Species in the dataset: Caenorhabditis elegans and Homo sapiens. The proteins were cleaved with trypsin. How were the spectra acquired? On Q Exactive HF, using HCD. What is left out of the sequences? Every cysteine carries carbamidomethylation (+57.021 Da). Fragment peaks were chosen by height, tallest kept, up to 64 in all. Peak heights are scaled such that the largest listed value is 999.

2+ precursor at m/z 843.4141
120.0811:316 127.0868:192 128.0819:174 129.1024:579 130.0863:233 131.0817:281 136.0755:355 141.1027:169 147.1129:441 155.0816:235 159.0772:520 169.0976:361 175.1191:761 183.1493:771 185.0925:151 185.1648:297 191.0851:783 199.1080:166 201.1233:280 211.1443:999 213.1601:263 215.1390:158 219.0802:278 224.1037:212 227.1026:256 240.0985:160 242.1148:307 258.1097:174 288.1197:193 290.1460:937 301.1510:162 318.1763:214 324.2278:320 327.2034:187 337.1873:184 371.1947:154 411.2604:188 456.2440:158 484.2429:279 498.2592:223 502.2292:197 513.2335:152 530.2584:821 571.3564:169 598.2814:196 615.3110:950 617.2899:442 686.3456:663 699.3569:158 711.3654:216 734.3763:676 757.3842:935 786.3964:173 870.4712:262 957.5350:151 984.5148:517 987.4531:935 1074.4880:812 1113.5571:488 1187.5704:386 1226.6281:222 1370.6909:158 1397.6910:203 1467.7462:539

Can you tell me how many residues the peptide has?
It contains 16 residues.

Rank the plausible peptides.
M(ox)APGSLENLAAPIDDR
Reliability: almost certain, 99%

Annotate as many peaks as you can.
155.08,b2-CH4SO+
175.12,y1+
191.09,a2+
219.08,b2+
224.10,internal PGS-H2O
242.11,internal PGS
290.15,y2+
484.24,y9-NH3++
598.28,y5-NH3+
615.31,y5+
686.35,y6+
734.38,y14++
757.38,y7+
870.47,y8+
984.51,y9+
1113.56,y10+
1226.63,y11+
1370.69,y13+
1467.75,y14+